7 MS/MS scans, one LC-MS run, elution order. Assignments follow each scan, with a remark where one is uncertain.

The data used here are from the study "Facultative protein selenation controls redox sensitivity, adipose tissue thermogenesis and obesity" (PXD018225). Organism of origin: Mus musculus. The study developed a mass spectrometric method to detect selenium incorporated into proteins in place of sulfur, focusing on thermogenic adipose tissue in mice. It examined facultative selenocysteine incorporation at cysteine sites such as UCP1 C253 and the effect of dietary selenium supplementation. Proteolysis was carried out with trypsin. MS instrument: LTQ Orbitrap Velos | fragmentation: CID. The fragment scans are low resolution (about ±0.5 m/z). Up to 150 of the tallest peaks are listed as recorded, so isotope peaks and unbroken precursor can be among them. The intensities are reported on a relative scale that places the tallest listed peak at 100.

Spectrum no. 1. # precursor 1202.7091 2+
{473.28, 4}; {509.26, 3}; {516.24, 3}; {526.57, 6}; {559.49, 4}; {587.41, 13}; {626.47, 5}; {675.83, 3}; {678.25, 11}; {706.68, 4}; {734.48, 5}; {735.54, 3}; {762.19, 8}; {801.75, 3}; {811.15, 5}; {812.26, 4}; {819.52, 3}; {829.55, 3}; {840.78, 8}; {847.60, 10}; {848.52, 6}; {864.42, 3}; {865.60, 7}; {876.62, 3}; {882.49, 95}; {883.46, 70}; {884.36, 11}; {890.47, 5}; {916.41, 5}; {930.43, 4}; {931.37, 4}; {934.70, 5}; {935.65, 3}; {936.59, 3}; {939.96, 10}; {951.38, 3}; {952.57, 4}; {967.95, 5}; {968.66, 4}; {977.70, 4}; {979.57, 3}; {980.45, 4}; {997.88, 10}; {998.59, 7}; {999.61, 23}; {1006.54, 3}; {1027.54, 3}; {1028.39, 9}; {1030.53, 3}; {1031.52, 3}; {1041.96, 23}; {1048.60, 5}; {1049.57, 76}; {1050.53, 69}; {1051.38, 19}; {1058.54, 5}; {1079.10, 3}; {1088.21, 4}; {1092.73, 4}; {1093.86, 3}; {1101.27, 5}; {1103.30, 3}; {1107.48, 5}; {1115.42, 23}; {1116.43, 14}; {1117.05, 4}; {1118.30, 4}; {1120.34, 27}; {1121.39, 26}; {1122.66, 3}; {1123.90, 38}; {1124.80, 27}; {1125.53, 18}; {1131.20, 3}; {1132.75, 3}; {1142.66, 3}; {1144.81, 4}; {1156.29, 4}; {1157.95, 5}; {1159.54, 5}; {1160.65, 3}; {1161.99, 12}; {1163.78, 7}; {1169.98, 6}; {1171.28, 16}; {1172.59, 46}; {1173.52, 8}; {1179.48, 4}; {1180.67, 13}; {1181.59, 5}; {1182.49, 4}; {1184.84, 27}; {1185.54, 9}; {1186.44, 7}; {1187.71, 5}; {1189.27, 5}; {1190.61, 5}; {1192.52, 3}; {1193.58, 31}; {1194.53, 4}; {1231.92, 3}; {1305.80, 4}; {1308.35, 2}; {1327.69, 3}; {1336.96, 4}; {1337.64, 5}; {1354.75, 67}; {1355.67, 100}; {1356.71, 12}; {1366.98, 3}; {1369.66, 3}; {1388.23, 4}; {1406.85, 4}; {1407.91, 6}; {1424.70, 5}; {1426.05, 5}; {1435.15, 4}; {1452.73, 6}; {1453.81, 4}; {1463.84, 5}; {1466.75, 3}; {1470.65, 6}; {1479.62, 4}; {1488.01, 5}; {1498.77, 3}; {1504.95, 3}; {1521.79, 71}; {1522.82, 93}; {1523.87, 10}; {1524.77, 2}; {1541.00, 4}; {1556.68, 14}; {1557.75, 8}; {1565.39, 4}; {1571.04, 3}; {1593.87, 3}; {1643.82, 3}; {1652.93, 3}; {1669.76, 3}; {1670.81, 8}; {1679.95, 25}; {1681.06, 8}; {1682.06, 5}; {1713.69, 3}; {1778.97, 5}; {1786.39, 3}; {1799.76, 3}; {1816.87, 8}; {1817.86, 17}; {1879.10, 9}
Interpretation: [TMT6plex]-K[TMT6plex]FISDK[TMT6plex]DASVVGFFR as its M+1 isotope (prob. 99%)
Modifications: a TMT 6/10/11-plex tag on the N-terminus, a TMT 6/10/11-plex tag on K1 and a TMT 6/10/11-plex tag on K6
Explained intensity: 29%
From protein: Protein disulfide-isomerase A3 (Pdia3, P27773)
Peak identities: 587.41 b1, 734.48 b2, 819.52 a3, 829.55 b3-18, 847.60 b3, 848.52 b3 isotope, 864.42 y8-18, 882.49 y8, 934.70 b4, 935.65 b4 isotope, 980.45 y9-17, 1049.57 b5, 1193.58 p-18^2+, 1337.64 y10-17, 1354.75 y10, 1406.85 b6, 1452.73 y11-17, 1453.81 y11-17 isotope, 1504.95 b7-17, 1521.79 b7, 1556.68 y12, 1557.75 y12 isotope, 1679.95 b9, 1681.06 b9 isotope, 1778.97 b10, 1816.87 y14

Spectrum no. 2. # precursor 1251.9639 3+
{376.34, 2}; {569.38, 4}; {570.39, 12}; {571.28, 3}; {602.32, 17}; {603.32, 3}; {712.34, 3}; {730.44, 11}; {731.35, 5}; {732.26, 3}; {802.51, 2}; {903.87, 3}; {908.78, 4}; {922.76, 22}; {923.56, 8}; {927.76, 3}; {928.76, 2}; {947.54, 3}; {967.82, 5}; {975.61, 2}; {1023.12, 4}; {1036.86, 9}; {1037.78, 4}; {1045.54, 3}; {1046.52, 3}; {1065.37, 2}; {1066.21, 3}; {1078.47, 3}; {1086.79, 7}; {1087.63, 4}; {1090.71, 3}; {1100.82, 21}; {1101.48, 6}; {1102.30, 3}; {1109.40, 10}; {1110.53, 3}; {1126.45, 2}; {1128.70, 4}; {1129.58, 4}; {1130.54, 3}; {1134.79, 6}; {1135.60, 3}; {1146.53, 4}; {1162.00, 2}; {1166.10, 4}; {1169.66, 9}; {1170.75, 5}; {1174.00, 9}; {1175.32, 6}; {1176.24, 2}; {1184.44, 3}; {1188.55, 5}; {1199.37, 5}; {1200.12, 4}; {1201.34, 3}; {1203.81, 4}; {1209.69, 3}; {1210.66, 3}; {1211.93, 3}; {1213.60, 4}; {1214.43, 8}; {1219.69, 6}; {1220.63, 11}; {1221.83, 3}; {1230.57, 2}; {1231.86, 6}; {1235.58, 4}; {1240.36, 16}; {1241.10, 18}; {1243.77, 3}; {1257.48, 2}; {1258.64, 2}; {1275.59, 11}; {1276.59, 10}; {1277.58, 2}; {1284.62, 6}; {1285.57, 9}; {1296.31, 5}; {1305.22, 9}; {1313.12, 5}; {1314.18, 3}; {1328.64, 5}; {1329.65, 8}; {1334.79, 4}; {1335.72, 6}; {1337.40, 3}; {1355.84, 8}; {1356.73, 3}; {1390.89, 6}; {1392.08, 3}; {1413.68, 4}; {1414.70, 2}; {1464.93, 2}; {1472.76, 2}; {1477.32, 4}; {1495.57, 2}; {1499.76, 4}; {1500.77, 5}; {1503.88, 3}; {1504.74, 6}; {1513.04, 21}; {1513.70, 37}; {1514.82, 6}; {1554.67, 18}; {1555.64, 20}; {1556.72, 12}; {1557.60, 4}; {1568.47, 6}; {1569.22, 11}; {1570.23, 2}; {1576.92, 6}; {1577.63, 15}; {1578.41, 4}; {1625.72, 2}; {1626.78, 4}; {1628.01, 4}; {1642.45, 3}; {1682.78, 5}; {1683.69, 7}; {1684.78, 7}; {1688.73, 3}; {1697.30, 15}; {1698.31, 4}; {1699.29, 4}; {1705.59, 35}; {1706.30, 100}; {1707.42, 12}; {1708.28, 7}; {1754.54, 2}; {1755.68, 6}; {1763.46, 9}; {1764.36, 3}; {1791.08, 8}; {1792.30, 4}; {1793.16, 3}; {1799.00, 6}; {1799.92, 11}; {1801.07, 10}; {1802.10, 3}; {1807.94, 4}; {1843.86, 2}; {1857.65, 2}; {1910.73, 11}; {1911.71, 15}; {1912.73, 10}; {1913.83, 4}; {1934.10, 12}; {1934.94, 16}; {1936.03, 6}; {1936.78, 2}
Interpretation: [TMT6plex]-N[Deamidated]GAEQPFATEPNK[TMT6plex]PMGAPEAQC[Nethylmaleimide]VAESGVLAR (prob. 80%); else [TMT6plex]-NGAEQ[Deamidated]PFATEPNK[TMT6plex]PMGAPEAQC[Nethylmaleimide]VAESGVLAR (prob. 15%)
The peaks do not settle the modification site.
From protein: Oxysterol-binding protein-related protein 11 (Osbpl11, Q8CI95)
Peak identities (best match): 602.32 y6 or b4, 712.34 b5-18, 730.44 b5, 802.51 y8, 922.76 b13^2+, 1036.86 b15^2+, 1045.54 b8, 1100.82 b17^2+, 1146.53 b9, 1240.36 y21^2+ or b20-18^2+, 1275.59 b10, 1276.59 b10 isotope, 1328.64 y12, 1513.04 y26^2+, 1554.67 y14, 1555.64 y14 isotope, 1625.72 y15, 1682.78 y16, 1705.59 y30^2+, 1843.86 b13, 1910.73 y18, 1911.71 y18 isotope

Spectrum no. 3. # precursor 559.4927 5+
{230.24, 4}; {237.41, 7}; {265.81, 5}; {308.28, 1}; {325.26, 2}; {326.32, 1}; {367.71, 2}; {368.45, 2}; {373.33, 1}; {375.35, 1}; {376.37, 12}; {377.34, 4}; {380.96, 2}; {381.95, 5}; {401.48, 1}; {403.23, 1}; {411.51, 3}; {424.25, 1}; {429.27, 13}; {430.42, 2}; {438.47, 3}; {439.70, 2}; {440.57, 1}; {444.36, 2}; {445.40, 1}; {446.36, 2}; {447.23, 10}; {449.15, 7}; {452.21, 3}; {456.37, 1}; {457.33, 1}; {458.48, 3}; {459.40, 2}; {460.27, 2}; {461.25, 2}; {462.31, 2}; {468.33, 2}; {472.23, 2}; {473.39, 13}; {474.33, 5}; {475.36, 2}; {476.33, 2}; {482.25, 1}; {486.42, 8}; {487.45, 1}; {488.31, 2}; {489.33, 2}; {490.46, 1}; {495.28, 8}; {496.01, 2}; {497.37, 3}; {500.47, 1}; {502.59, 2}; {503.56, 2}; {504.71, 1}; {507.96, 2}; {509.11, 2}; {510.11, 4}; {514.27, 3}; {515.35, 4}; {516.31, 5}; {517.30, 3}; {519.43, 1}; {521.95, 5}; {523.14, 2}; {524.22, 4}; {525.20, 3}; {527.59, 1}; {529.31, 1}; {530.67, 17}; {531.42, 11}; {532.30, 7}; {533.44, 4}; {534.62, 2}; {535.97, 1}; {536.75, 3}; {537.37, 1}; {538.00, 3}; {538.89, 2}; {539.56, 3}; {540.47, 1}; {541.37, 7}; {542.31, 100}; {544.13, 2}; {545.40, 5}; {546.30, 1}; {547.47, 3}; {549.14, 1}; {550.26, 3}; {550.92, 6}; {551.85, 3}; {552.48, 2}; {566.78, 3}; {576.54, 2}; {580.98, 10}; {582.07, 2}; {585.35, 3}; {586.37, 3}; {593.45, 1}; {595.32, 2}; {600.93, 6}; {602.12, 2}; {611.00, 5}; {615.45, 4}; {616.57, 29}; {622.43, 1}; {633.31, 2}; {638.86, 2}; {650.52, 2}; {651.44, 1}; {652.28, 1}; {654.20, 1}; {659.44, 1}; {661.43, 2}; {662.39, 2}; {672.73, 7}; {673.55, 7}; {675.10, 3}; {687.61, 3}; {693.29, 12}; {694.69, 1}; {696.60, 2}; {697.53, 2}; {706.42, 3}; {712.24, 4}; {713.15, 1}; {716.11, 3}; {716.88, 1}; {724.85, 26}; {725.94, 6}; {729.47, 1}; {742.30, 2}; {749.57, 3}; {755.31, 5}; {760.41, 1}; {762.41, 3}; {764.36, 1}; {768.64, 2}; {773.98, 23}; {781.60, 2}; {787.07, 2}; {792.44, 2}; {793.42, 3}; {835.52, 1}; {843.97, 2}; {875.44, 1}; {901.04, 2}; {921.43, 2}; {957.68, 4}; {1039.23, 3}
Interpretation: [TMT6plex]-THFFLNAGNLC[Nethylmaleimide]NLNYGEGPK[TMT6plex] as its M+1 isotope (prob. 90%)
Modifications: a TMT 6/10/11-plex tag on the N-terminus, N-ethylmaleimide on C11 and a TMT 6/10/11-plex tag on K20
Explained intensity: 20%
From protein: Sorting and assembly machinery component 50 homolog (Samm50, Q8BGH2)
Peak identities: 376.37 y1, 377.34 y1 isotope, 429.27 b5-18^2+, 468.33 b2, 473.39 y2, 474.33 y2 isotope, 530.67 y3 or b7^2+, 615.45 b3, 616.57 b9^2+, 724.85 y10^2+, 762.41 b4

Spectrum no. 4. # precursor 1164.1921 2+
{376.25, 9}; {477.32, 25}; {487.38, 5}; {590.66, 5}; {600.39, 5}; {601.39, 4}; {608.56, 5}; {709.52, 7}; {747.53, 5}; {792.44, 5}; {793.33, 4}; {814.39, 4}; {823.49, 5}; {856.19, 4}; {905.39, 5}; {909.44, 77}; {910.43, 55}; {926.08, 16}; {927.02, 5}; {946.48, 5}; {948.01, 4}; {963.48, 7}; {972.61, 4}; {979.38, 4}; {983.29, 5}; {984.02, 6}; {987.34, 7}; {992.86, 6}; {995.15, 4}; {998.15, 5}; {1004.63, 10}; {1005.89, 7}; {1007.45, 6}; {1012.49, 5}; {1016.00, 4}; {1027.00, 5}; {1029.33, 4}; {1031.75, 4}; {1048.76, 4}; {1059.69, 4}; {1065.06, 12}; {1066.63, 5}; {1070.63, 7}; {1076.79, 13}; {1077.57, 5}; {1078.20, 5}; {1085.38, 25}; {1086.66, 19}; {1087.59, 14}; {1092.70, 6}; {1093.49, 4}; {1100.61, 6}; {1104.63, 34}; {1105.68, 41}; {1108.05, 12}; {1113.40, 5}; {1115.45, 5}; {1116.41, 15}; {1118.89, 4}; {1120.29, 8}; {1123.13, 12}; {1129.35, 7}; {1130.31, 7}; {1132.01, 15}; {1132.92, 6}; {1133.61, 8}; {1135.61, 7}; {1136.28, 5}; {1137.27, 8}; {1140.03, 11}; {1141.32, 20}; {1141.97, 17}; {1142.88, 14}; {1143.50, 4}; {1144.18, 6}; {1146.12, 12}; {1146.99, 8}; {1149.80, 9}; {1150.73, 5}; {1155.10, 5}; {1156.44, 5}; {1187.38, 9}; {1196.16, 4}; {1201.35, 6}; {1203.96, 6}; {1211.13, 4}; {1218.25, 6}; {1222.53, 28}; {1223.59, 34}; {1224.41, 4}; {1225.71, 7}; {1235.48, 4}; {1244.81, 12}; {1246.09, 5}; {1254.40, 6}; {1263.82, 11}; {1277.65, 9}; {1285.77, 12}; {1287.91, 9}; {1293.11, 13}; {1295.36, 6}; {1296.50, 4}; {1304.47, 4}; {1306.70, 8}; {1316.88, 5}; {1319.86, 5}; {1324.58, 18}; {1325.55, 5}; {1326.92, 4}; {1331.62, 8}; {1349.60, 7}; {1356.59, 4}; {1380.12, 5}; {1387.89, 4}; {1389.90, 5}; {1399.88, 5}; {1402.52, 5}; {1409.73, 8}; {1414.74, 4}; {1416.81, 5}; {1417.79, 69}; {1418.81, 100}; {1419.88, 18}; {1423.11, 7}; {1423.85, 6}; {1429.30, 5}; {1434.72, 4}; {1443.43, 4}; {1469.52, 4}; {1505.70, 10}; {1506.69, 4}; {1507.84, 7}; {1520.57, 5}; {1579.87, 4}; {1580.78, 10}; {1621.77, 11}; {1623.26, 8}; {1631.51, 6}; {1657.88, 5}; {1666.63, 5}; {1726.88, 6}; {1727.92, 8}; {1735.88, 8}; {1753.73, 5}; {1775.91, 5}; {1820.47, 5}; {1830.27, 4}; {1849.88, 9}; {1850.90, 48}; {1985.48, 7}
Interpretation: [TMT6plex]-LGSLFK[TMT6plex]PTDGFLDTK[TMT6plex] as its M+1 isotope (prob. 99%)
Modifications: a TMT 6/10/11-plex tag on the N-terminus, a TMT 6/10/11-plex tag on K6 and a TMT 6/10/11-plex tag on K15
Explained intensity: 26%
From protein: Vitamin K-dependent protein S (Pros1, Q08761)
Peak identities: 376.25 y1, 477.32 y2, 487.38 b3, 600.39 b4, 747.53 b5, 909.44 y6, 910.43 y6 isotope, 1007.45 y7-17, 1076.79 a6, 1086.66 b6-18, 1104.63 b6, 1222.53 y9, 1285.77 b8-17, 1417.79 b9, 1579.87 y10, 1621.77 b11, 1726.88 y11, 1849.88 b13

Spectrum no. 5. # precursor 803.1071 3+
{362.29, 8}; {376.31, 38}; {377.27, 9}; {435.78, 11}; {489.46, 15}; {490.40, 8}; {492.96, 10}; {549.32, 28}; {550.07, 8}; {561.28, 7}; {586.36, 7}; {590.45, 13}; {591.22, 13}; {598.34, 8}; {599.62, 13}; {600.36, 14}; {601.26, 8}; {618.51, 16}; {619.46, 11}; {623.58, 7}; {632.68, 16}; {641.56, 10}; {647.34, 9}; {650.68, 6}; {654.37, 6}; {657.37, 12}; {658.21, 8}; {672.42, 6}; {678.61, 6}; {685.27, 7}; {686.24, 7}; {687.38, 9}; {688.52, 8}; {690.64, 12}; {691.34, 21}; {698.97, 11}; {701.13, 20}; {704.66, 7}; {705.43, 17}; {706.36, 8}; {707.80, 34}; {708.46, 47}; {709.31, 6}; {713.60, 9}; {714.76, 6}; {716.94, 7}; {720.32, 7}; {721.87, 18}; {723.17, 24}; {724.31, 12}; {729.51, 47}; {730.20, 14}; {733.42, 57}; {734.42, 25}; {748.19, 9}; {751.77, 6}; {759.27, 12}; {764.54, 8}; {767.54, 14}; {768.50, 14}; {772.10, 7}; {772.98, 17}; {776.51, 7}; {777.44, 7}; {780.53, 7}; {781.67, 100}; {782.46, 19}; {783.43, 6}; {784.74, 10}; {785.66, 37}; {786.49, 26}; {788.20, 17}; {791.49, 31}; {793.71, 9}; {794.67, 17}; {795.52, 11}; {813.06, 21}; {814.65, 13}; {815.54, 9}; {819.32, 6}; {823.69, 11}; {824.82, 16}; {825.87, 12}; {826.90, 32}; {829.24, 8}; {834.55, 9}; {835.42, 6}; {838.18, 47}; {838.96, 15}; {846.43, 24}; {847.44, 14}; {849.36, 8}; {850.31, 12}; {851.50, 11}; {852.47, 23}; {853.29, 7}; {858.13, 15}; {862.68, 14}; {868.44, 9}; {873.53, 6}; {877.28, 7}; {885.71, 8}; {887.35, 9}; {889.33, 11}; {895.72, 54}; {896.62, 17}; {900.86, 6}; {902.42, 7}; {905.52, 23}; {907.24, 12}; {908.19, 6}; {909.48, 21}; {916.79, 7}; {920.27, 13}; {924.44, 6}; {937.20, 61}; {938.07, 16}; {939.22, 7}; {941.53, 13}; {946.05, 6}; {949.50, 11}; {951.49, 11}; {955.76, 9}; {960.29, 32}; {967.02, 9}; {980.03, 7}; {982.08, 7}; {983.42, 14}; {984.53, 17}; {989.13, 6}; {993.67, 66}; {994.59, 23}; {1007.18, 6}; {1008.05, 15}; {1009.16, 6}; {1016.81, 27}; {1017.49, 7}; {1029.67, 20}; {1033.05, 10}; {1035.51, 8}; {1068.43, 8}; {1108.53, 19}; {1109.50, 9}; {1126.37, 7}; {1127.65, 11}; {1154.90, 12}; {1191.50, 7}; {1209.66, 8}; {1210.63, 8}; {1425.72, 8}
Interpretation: [TMT6plex]-LNEHFLNTTDFLDT[Formyl]IK[TMT6plex] (prob. 90%)
Modifications: a TMT 6/10/11-plex tag on the N-terminus, formylation on T14 and a TMT 6/10/11-plex tag on K16
Precursor mass error: +6.6 ppm
Explained intensity: 34%
From protein: Isocitrate dehydrogenase [NADP], mitochondrial (Idh2, P54071)
Peak identities: 376.31 y1, 377.27 y1 isotope, 435.78 b5^2+, 489.46 y2, 549.32 b7^2+, 586.36 b3, 618.51 y3, 705.43 b4-18, 706.36 b4-18 isotope, 707.80 b10^2+, 733.42 y4, 734.42 y4 isotope, 781.67 b11^2+, 838.18 b12^2+, 846.43 y5, 847.44 y5 isotope, 852.47 b5-18, 853.29 b5-18 isotope, 895.72 b13^2+, 960.29 b14^2+, 983.42 b6, 993.67 y6, 994.59 y6 isotope, 1016.81 b15^2+, 1033.05 y15^2+, 1108.53 y7, 1109.50 y7 isotope, 1209.66 y8, 1210.63 y8 isotope

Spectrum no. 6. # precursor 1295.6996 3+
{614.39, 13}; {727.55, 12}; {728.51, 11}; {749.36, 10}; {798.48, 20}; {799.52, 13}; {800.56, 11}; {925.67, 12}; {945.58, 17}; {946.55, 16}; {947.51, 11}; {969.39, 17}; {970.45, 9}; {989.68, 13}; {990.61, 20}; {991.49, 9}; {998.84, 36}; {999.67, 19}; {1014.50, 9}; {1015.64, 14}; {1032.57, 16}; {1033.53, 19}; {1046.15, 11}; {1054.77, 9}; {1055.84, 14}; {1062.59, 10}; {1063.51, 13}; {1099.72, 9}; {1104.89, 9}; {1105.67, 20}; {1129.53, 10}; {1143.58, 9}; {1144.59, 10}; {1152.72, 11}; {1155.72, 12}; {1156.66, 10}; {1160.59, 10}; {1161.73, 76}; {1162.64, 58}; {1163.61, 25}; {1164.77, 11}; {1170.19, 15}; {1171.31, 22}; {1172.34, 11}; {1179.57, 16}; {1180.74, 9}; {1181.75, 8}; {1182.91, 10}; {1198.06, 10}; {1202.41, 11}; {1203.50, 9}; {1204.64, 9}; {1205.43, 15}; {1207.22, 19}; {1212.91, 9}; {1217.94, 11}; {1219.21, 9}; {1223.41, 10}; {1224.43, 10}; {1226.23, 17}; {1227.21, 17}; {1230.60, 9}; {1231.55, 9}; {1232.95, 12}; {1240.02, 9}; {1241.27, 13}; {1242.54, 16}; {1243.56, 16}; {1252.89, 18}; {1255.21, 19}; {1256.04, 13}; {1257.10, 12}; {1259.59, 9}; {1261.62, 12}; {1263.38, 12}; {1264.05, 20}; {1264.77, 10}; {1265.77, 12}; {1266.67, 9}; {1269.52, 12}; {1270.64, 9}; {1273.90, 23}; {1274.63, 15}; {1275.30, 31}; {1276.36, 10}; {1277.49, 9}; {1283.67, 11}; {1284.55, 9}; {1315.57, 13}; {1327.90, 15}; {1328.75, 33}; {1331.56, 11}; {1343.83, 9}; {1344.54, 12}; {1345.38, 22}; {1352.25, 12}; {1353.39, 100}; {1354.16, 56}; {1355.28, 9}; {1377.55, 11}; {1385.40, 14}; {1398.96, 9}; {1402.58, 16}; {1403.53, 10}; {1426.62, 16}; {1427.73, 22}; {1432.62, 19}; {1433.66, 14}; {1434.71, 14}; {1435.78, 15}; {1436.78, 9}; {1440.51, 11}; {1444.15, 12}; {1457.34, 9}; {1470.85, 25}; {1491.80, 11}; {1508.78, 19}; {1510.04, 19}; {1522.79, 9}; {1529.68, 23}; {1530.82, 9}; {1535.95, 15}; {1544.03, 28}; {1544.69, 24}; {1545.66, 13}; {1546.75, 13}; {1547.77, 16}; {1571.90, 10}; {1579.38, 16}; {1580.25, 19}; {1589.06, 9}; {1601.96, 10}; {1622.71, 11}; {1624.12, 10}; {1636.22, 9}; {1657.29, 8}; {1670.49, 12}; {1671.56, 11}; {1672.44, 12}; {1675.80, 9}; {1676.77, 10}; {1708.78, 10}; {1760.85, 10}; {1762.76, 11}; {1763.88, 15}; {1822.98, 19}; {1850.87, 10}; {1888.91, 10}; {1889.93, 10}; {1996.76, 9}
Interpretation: [TMT6plex]-LSLALAFSFPPVASEQPHSELGN[Deamidated]TQQQTELGK[TMT6plex] as its M+1 isotope (prob. 40%); else [TMT6plex]-LSLALAFSFPPVASEQ[Deamidated]PHSELGNTQQQTELGK[TMT6plex] as its M+1 isotope (prob. 35%); else [TMT6plex]-LSLALAFSFPPVASEQPHSELGNTQQQ[Deamidated]TELGK[TMT6plex] as its M+1 isotope (prob. 5%)
From protein: Fructose-bisphosphate aldolase (Aldoa, A6ZI44)
Peak identities (best match): 614.39 b4, 727.55 b5, 798.48 b6, 799.52 b6 isotope, 945.58 b7, 998.84 y16^2+, 1032.57 y7 or b8, 1160.59 y8, 1161.73 b9-18, 1162.64 b9-18 isotope, 1171.31 y19^2+, 1179.57 b9, 1180.74 b9 isotope, 1226.23 b21^2+, 1261.62 y9, 1353.39 y23^2+, 1426.62 y24^2+ or b25^2+, 1544.03 b13 or y26^2+, 1579.38 y27^2+, 1675.80 y13, 1676.77 y13 isotope, 1762.76 y14

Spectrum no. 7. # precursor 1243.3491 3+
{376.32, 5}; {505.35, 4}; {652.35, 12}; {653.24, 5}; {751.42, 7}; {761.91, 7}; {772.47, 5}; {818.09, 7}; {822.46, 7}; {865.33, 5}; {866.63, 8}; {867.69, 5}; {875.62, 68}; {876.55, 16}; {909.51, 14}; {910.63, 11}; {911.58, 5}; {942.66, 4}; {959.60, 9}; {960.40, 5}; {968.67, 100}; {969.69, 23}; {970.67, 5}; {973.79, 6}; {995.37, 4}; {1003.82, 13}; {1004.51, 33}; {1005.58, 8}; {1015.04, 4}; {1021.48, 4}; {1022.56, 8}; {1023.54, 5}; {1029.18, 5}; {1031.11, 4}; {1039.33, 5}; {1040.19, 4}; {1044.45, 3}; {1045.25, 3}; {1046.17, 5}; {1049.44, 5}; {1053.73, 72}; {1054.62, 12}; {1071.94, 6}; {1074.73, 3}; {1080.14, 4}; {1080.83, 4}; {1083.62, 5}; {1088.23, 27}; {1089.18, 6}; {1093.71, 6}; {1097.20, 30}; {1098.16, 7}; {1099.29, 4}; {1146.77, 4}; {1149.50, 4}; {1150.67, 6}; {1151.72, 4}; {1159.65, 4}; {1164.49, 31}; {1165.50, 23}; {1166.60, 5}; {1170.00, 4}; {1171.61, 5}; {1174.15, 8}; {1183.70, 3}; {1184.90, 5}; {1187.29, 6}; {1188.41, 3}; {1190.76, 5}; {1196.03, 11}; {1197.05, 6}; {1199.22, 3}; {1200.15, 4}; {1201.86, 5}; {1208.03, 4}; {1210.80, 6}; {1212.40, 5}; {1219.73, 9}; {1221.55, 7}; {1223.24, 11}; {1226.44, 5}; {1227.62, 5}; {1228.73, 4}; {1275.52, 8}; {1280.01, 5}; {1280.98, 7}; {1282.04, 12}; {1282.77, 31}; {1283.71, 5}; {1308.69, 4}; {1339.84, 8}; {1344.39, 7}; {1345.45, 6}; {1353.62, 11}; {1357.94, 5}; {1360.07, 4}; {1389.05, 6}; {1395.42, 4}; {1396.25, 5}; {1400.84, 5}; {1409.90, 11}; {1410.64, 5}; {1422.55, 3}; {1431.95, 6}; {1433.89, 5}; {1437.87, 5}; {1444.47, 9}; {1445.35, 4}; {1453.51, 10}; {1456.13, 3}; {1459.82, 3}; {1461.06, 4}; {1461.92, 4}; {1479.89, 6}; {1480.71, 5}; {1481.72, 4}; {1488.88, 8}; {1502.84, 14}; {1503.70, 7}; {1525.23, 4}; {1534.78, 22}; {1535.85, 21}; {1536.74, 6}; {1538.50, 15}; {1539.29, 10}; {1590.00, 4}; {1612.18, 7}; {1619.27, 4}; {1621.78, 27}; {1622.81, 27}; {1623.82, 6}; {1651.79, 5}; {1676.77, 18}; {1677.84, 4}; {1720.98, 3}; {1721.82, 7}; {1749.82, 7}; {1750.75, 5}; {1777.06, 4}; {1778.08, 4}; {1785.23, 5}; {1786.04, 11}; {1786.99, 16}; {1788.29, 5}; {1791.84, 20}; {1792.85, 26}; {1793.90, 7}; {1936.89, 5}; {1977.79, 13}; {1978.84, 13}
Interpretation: [TMT6plex]-FNGSTEALDK[TMT6plex]LDADAVSPTVSQLSAVFEK[TMT6plex] as its M+1 isotope (prob. 99%)
Modifications: a TMT 6/10/11-plex tag on the N-terminus, a TMT 6/10/11-plex tag on K10 and a TMT 6/10/11-plex tag on K29
Explained intensity: 53%
From protein: Neurabin-2 (Ppp1r9b, Q6R891)
Peak identities: 505.35 y2, 652.35 y3, 653.24 y3 isotope, 751.42 y4, 822.46 y5, 865.33 b6, 875.62 b12^2+, 909.51 y6, 959.60 b14-18^2+, 968.67 b14^2+, 1003.82 b15^2+, 1022.56 y7, 1023.54 y7 isotope, 1049.44 b8, 1053.73 b16^2+, 1088.23 b17-18^2+, 1097.20 b17^2+, 1150.67 y8, 1151.72 y8 isotope, 1164.49 b9, 1165.50 b9 isotope, 1196.03 b19^2+, 1219.73 y9-18, 1282.04 y20^2+, 1339.84 y21^2+, 1353.62 b22^2+, 1396.25 y22^2+, 1409.90 b23^2+, 1437.87 y11, 1453.51 b24^2+, 1488.88 b25^2+, 1534.78 y12, 1535.85 y12 isotope, 1538.50 b26^2+, 1621.78 y13, 1622.81 y13 isotope, 1676.77 b28^2+, 1720.98 y14, 1749.82 b12, 1750.75 b12 isotope, 1791.84 y15, 1792.85 a13, 1977.79 y17, 1978.84 y17 isotope